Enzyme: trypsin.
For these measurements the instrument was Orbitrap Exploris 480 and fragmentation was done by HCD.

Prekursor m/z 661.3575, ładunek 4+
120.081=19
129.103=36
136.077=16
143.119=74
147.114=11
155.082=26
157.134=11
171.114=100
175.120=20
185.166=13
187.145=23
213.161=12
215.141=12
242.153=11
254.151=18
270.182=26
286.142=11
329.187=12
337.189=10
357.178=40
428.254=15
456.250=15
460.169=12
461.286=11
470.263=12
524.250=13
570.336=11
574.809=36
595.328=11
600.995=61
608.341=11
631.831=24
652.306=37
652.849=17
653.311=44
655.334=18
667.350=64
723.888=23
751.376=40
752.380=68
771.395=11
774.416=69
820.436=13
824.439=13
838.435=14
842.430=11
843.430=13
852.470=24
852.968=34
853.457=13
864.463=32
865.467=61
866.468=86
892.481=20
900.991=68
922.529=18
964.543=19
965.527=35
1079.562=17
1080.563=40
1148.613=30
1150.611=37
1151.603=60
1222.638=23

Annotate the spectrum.
175.120 [y1], 461.286 [y4], 1148.613 [y10], 574.809 [y10(2+)], 631.831 [y11(2+)], 667.350 [y12(2+)], 723.888 [y13(2+)], 774.416 [y14(2+)], 852.470 [y16(2+)], 900.991 [y17(2+)], 600.995 [y17(3+)], 171.114 [b2], 270.182 [b3], 771.395 [b8], 842.430 [b9], 892.481 [y17-NH3(2+)], 143.119 [a2], 254.151 [internal-PGV], 120.081 [imm(F)], 852.968 [y16(2+)+i]

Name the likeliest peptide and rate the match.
{"AVVIDDTGAPGVTIANPEAFKDASKR": "firm"}

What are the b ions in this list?
b2, b3, b8 and b9.

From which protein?
Aldehyde ferredoxin oxidoreductase (C3Y92_00790, A0A4V0YQC8, Solidesulfovibrio carbinolicus), residues 200 to 225.